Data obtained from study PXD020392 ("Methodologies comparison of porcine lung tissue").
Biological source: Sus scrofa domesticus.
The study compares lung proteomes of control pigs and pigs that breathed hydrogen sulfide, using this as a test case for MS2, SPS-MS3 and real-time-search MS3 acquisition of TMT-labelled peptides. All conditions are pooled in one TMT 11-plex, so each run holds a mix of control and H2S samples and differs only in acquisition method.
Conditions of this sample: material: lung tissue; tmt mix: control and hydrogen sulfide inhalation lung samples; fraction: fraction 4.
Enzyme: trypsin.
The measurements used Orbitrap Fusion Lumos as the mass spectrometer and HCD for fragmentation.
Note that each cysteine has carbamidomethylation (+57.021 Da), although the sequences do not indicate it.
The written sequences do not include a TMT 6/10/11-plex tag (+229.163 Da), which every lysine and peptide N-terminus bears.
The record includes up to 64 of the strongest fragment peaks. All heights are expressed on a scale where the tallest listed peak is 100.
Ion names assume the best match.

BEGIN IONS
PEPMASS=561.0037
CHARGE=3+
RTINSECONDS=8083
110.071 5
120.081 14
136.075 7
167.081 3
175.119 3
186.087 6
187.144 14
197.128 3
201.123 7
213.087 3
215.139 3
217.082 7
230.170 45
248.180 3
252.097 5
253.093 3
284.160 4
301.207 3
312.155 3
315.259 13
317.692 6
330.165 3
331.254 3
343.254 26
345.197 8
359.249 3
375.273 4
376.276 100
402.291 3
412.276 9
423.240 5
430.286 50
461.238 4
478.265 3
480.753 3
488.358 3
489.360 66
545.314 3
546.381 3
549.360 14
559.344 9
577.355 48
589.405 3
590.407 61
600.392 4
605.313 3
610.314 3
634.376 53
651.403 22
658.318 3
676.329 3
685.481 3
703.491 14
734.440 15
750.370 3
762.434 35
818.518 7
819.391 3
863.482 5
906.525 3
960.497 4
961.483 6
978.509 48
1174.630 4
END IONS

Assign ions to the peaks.
mz,ion
376.276,y1
489.360,y2
590.407,y3
703.491,y4
818.518,y5
343.254,b1
430.286,b2
577.355,b3
634.376,b4
762.434,b5
863.482,b6
978.509,b7
359.249,y1-NH3
685.481,y4-H2O
412.276,b2-H2O
559.344,b3-H2O
960.497,b7-H2O
961.483,b7-NH3
1174.630,b9-H2O
315.259,a1
402.291,a2
549.360,a3
734.440,a5
186.087,int(GQ)
187.144,int(LT-CO)
197.128,int(LT-H2O)
215.139,int(LT)
217.082,int(TD)
312.155,int(TDL-H2O)
330.165,int(TDL)
120.081,imm F
230.170,intact tag

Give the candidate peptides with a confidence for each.
ISFGQTDLTIK - 99%

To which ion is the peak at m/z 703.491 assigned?
Peak at m/z 703.491, assigned y4: the last 4 residues (LTIK), charge 1+.

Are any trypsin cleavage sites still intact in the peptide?
None were missed.